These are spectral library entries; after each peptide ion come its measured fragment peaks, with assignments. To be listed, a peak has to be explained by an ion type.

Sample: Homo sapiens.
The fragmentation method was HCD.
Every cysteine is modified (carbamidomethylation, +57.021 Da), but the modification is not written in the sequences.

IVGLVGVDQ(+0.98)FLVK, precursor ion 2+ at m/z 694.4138
[270.1808,1000] <b3>
[906.4941,946] <y8>
[1175.6691,790] <y11>
[185.1647,758] <a2>
[1005.5614,651] <y9>
[213.1598,401] <b2>
[355.2702,286] <a4>
[383.2657,209] <b4>
[750.4069,192] <y6>
[147.1127,129] <y1>
[369.2498,115] <int VGLV>
[635.3724,103] <y5>
[506.3345,102] <y4>
[171.1127,96] <int GL>
[849.4722,86] <y7>
[359.2628,86] <y3>
[341.2533,85] <y3-H2O>
[143.1177,82] <int GL-CO>
[1118.6400,80] <y10>
[371.1912,48] <int VGVD>
[1274.7318,45] <y12>
[246.1804,44] <y2>
[392.1474,42] <int DQ(+0.98)F>
Estimated confidence: almost certain